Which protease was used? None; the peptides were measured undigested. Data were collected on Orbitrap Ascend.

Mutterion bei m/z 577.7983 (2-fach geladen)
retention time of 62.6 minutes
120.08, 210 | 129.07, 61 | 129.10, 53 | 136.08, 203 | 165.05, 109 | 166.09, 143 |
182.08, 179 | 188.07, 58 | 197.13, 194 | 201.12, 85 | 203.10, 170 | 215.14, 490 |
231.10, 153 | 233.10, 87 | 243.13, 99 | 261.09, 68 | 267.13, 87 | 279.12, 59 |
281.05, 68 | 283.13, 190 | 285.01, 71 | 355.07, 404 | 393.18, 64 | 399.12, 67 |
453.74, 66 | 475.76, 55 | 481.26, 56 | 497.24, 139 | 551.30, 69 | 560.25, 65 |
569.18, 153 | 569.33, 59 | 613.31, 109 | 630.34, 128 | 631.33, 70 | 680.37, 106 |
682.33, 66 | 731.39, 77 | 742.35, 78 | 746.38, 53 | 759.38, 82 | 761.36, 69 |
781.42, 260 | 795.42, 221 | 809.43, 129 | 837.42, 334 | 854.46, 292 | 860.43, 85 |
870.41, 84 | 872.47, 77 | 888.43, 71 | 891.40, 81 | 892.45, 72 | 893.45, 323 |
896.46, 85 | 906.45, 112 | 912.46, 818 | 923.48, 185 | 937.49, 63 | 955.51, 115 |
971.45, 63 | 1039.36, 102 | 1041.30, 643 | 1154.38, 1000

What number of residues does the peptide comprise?
Number of residues: 9.

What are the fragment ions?
mz,ion
912.46,y7+
215.14,a2+
854.46,b7-H2O+
781.42,y6+
136.08,Imm-Y
283.13,y2+
182.08,y1+
955.51,b8-H2O+
613.31,b5-H2O+
680.37,y5+
243.13,b2+
872.47,b7+
631.33,b5+
393.18,y3-H2O+

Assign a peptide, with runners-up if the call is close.
EIMTRIQTY, 0.99

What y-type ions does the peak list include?
y1, y2, y5, y6 and y7.

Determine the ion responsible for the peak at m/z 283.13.
The ion at m/z 283.13 is y2+, corresponding to the last 2 residues (TY), charge 1+.

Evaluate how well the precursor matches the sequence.
The expected m/z is 577.7973, making the error +1.6 ppm.

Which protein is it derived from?
Interferon-induced helicase C domain-containing protein 1 (IFIH1, Q9BYX4), residues 556 to 564.